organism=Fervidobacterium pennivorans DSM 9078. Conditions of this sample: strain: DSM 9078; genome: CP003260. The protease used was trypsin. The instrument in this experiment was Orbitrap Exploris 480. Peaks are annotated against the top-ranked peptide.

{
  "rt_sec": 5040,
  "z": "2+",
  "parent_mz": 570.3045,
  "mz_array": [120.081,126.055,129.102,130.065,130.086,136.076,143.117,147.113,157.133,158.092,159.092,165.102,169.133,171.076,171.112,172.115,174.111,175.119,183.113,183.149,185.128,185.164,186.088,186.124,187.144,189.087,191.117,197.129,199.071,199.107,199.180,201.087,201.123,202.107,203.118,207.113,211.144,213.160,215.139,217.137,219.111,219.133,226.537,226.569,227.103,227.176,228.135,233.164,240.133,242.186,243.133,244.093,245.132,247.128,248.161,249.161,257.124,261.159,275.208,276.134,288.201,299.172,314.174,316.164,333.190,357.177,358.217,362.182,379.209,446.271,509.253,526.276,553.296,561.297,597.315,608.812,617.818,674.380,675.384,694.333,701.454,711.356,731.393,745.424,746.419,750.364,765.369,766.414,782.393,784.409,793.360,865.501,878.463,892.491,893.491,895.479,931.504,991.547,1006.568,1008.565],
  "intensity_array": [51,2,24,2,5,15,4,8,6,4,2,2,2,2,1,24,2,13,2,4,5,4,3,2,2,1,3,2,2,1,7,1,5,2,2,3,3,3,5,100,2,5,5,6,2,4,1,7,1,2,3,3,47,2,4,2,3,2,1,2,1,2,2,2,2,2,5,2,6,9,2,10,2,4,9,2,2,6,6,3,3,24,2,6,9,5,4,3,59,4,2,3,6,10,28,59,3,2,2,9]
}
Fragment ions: 175.119 -> y1 +R, 379.209 -> y3 +GF, 526.276 -> y4 +F, 597.315 -> y5 +A, 711.356 -> y6 +N, 782.393 -> y7 +A, 895.479 -> y8 +I, 1008.565 -> y9 +L, 245.132 -> b2 +ML, 358.217 -> b3 +I, 158.092 -> y1-NH3, 362.182 -> y3-NH3, 509.253 -> y4-NH3, 694.333 -> y6-NH3, 765.369 -> y7-NH3, 217.137 -> a2, 561.297 -> precursor-H2O^2, 157.133 -> int(IA-CO), 185.128 -> int(IA), 186.088 -> int(AN), 191.117 -> int(AF-CO), 199.180 -> int(LI-CO), 219.111 -> int(AF), 227.176 -> int(LI), 257.124 -> int(ANA), 276.134 -> int(AFG), 299.172 -> int(IAN), 120.081 -> imm. F
Peptide: MLIANAFGFR (confident, 99%)
Modified residues: none; Chemical formula: C53H82N14O12S; Intensity explained: 59%; Cleavages seen: 8 of 9; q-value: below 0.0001; From protein: LemA family protein (Ferpe_1970, H9UES5); Neutral mass: 1138.594 Da; Termini: one end was not made by the enzyme; Order taken from the database: G8-F9